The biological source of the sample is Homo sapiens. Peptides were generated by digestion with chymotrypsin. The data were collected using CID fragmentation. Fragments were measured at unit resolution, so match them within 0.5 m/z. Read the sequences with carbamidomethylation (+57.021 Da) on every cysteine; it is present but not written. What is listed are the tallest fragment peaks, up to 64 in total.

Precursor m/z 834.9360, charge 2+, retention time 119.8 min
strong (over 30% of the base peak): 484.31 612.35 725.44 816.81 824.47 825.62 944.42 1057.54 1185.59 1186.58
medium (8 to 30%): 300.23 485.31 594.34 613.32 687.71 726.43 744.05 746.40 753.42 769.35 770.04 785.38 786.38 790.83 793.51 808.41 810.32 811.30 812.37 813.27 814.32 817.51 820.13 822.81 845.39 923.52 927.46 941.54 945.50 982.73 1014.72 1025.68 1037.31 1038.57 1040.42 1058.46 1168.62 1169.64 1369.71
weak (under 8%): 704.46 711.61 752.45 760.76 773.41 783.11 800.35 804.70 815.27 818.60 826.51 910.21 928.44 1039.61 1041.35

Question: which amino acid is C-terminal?
That is leucine or isoleucine (L/I).

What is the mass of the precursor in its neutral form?
Result 1667.857 Da; calc: (m/z − 1.00728) × 2.

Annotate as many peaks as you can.
300.23 -> y(3), 484.31 -> y(5), 612.35 -> y(6), 725.44 -> y(7), 824.47 -> y(8), 923.52 -> y(9), 1038.57 -> y(10), 1169.64 -> y(11), 746.40 -> b(7), 845.39 -> b(8), 944.42 -> b(9), 1057.54 -> b(10), 1185.59 -> b(11), 1369.71 -> b(13), 594.34 -> y(6)-H2O, 927.46 -> b(9)-NH3, 1040.42 -> b(10)-NH3, 1168.62 -> b(11)-NH3, 485.31 -> y(5) isotope, 726.43 -> y(7) isotope, 825.62 -> y(8) isotope, 928.44 -> b(9)-NH3 isotope, 945.50 -> b(9) isotope, 1041.35 -> b(10)-NH3 isotope, 1058.46 -> b(10) isotope, 1186.58 -> b(11) isotope

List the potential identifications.
LNSNAMDVVLQPSPAL
Estimated probability: 99%

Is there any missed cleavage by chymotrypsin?
No cut occurred after L1 and L10, so the count is 2.

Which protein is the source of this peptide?
Lysosomal alpha-glucosidase (GAA, P10253), residues 313 to 328.

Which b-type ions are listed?
b7, b8, b9, b10, b11 and b13.

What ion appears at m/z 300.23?
m/z 300.23 is labelled y(3), which refers to the last 3 residues (PAL), charge 1+.